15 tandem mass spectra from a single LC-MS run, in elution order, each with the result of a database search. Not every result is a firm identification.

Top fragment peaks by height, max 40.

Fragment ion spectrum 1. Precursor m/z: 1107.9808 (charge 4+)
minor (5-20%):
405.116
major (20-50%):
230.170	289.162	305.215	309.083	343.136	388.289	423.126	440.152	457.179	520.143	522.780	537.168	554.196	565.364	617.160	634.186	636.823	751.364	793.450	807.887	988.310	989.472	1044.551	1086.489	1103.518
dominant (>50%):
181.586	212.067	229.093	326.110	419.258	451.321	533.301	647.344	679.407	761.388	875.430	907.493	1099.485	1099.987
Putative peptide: unassigned

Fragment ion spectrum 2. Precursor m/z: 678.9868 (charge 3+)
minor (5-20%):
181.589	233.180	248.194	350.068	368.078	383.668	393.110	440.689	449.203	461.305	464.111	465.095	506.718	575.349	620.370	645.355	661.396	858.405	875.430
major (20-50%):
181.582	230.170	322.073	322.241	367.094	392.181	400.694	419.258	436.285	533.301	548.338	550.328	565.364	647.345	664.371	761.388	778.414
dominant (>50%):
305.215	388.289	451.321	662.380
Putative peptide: [TMTpro]-NNNNS[Phospho]YSYENK[TMTpro]
Estimated confidence: 0.40
Also possible: [TMTpro]-NNNNSYS[Phospho]YENK[TMTpro] (0.20); [TMTpro]-NNNNSY[Phospho]SYENK[TMTpro] (0.10); [TMTpro]-NNNNSYSY[Phospho]ENK[TMTpro] (0.10)
These differ only in where the modification sits.
What each peak is, taking the likeliest candidate: y(1) at 451.321, y(2) at 565.364, b(1) at 419.258, b(2) at 533.301, b(3) at 647.345, b(4) at 761.388, y(2)-NH3 at 548.338, intact tag at 305.215

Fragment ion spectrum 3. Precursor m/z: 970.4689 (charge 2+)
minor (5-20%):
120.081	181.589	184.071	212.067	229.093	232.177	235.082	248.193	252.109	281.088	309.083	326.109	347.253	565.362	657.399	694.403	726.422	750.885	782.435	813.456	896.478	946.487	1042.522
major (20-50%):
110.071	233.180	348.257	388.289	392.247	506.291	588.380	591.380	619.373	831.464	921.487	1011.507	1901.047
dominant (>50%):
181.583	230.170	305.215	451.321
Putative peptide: none found

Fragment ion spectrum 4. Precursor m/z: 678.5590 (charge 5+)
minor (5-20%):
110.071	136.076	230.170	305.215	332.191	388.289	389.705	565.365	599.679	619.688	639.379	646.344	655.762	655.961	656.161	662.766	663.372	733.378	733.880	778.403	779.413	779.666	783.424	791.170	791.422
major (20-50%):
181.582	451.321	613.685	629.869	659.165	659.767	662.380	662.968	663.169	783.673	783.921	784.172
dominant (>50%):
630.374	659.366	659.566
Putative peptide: unknown

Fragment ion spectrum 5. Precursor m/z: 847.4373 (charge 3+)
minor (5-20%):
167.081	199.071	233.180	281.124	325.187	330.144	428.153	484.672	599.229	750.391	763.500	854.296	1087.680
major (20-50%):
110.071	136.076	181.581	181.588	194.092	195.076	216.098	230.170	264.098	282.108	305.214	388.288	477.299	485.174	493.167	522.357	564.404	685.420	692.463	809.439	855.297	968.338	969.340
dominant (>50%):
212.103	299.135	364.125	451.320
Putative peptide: no peptide assigned

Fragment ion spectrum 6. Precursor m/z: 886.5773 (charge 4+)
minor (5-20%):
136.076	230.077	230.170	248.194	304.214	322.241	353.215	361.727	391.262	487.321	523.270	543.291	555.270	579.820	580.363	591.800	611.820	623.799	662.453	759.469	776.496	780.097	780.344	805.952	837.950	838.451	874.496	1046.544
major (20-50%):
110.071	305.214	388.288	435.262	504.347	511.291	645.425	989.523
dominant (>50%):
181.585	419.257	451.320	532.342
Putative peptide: no peptide assigned

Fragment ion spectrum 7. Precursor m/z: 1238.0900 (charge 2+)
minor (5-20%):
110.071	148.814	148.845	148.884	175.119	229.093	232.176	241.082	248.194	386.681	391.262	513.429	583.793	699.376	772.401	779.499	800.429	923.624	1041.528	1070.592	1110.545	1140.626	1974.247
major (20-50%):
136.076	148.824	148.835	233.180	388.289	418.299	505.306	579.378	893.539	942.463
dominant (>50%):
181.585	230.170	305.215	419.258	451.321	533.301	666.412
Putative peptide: [TMTpro]-NNPS[Phospho]ENVS[Phospho]YINISQK[TMTpro]
Estimated confidence: 0.70
Also possible: [TMTpro]-NNPS[Phospho]ENVSY[Phospho]INISQK[TMTpro] (0.25)
These differ only in where the modification sits.
What each peak is, taking the likeliest candidate: y(1) at 451.321, y(2) at 579.378, y(3) at 666.412, y(4) at 779.499, y(5) at 893.539, b(1) at 419.258, b(2) at 533.301, b(4)-H3PO4 at 699.376, b(6)-H3PO4 at 942.463, b(7)-H3PO4 at 1041.528, a(1) at 391.262, a(2) at 505.306, imm. Y at 136.076, intact tag at 305.215

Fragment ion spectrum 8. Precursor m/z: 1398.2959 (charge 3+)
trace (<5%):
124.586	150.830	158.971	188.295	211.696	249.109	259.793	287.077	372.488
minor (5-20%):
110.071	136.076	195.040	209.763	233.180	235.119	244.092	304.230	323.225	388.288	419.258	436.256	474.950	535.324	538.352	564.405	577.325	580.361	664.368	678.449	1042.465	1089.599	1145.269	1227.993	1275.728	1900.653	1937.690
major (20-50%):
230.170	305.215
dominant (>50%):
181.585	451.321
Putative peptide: no confident match

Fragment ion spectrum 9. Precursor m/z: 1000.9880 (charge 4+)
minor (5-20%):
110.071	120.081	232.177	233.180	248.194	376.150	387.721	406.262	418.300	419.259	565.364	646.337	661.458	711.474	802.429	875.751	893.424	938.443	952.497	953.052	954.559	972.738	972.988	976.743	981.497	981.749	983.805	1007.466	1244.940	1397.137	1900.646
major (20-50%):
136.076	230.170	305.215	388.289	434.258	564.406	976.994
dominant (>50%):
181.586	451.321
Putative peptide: [TMTpro]-EPDYELTYRENS[Phospho]NDRNINNPLDNEFIK[TMTpro]
Estimated confidence: 0.40
Also possible: [TMTpro]-EPDYELT[Phospho]YRENSNDRNINNPLDNEFIK[TMTpro] (0.30); [TMTpro]-EPDYELTY[Phospho]RENSNDRNINNPLDNEFIK[TMTpro] (0.20)
These differ only in where the modification sits.
What each peak is, taking the likeliest candidate: y(1) at 451.321, y(2) at 564.406, y(3) at 711.474, y(5) at 954.559, b(1) at 434.258, b(3) at 646.337, b(5) at 938.443, a(1) at 406.262, internal PDY at 376.150, imm. F at 120.081, imm. Y at 136.076, intact tag at 305.215

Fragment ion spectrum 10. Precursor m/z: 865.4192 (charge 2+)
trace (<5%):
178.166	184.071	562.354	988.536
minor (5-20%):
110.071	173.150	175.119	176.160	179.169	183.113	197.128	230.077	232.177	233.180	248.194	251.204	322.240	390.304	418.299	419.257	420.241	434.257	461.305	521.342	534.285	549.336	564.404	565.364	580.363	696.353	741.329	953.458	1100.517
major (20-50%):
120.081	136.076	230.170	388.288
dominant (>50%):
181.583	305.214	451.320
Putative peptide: none found

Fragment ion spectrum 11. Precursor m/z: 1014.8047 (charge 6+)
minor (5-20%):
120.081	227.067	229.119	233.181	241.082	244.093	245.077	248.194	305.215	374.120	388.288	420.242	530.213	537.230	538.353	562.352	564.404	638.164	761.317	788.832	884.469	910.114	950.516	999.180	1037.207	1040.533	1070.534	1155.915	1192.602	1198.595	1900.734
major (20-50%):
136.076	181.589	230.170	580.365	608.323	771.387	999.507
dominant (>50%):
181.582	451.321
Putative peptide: no reliable match

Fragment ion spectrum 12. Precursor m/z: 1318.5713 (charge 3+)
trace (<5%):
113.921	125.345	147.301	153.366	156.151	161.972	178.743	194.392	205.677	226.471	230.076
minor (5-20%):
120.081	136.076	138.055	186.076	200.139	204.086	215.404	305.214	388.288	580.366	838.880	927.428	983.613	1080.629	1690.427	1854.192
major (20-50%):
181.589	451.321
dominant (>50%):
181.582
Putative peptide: not identified

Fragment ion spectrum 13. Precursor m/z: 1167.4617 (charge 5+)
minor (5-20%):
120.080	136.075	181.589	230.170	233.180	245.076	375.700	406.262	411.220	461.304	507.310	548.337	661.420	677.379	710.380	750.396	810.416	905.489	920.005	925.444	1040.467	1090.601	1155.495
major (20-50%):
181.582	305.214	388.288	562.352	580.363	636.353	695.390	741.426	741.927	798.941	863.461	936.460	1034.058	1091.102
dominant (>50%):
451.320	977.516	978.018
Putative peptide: none found

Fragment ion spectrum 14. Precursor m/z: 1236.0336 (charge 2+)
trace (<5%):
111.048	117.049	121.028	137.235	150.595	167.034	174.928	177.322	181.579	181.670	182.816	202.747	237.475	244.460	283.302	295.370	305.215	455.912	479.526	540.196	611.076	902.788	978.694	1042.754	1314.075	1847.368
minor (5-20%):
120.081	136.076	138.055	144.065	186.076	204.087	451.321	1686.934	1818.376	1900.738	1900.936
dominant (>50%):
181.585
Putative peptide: unidentified

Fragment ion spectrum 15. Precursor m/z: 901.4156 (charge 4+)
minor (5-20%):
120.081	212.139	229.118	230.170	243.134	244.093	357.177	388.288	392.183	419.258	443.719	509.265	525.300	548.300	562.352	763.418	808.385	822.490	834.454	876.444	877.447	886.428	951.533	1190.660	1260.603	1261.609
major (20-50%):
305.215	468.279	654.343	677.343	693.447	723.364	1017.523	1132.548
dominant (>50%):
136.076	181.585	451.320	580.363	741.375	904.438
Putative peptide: not identified

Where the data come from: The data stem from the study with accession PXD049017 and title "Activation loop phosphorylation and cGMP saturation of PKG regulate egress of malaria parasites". The biological material was derived from Plasmodium falciparum 3D7. Conditions of this sample: strain: 3D7; material: schizonts; treatment: compound 2 for 2 h then washout for 15 min; extract: phosphopeptides (SMOAC TiO2 and Fe-NTA), high pH reversed-phase fraction; tmt mix: PKG-GFP control, pkg T695A and pkg T695E lines (rapamycin treated), 3 biological x 2 technical replicates; fraction: 4. Protease used: trypsin. The mass spectrometer used was Orbitrap Eclipse, with HCD as the fragmentation method.